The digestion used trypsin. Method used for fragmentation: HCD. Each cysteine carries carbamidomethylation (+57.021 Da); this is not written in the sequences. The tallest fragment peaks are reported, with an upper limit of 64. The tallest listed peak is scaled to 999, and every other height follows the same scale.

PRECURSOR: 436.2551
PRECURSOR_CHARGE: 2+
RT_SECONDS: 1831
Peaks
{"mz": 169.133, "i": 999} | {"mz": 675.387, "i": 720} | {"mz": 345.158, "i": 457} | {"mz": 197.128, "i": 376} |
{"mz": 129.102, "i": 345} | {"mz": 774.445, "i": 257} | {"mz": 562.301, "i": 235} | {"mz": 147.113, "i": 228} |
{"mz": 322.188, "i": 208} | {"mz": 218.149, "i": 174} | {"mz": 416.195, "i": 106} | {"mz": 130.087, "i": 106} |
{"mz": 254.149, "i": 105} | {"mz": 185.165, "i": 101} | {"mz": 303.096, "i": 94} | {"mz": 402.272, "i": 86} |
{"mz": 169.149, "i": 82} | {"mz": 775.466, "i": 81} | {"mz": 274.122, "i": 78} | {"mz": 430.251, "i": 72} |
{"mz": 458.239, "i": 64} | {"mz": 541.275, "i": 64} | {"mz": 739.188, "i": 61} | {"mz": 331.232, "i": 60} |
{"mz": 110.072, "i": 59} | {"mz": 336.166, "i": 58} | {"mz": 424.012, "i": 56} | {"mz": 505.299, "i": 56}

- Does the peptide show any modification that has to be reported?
  Nope.

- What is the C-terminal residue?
  Lysine, K.

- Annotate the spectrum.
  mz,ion
169.13,a2
675.39,y6
345.16,LCA internal
197.13,b2
129.10,y1-18
774.45,y7
562.30,y5
147.11,y1
218.15,y2
416.20,CAIA internal
130.09,y1-17
402.27,y4
274.12,LC internal
458.24,LCAI internal
541.28,b5
331.23,y3

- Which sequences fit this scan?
  1) PVLCAIAK, confident, 99%

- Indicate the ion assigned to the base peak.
  Peak at m/z 169.133, assigned a2: the first 2 residues (PV), charge 1+, minus CO.